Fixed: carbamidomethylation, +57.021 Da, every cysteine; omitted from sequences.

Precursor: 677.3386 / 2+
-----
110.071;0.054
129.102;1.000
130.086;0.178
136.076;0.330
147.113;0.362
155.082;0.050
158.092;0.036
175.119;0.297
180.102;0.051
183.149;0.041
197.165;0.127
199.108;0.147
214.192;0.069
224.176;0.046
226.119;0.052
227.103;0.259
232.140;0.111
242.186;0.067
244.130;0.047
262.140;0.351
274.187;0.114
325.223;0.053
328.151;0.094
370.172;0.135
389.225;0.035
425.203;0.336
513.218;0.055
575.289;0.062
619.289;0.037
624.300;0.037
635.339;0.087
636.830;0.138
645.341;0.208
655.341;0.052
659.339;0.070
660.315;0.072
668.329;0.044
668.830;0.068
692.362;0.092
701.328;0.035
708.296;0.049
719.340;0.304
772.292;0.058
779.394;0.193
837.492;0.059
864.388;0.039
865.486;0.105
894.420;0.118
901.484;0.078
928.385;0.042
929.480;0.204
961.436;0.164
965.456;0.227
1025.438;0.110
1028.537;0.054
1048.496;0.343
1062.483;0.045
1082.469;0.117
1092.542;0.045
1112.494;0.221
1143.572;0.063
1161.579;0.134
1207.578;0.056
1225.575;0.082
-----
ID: KIM[Oxidation]ADSGPIYDK
Est. probability: 99%
Mods: oxidation on M3; Calculated monoisotopic mass: 1352.6646 Da; Error: -1.4 ppm; Intensity explained: 67%; Backbone bonds with an ion: 10 of 11; Measured neutral mass: 1352.663 Da
Fragment matches: y1-H2O (129.102), y1 (147.113), y2 (262.140), y10-CH4SO (1048.496), y3 (425.203), immonium Y (136.076), b7 (719.340), y9 (965.456), y10 (1112.494), parent-CH4SO²⁺ (645.341), b9 (929.480), y7 (779.394), y1-NH3 (130.086), y11-CH4SO (1161.579), y8 (894.420), y6 (692.362), y5 (635.339), y11 (1225.575), a9 (901.484), a2 (214.192), parent-NH3²⁺ (668.830), b2 (242.186), b11-CH4SO (1143.572), b5 (575.289), b10-CH4SO (1028.537), b3-CH4SO (325.223), b7-CH4SO (655.341), int(GP) (155.082), y2-H2O (244.130), b2-H2O (224.176), b10 (1092.542), parent-H2O²⁺ (668.329), b3 (389.225), b7-H2O (701.328)

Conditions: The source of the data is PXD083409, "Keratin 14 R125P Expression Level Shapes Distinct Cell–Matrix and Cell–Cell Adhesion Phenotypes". Sample from Homo sapiens. Recorded for this sample: material: integrin adhesion complexes from keratinocytes; time: 72 h culture; extract: DTBP-crosslinked integrin adhesion complex isolation, in-gel trypsin digestion. Digestion protease: trypsin. What were the spectra measured on? Q Exactive HF.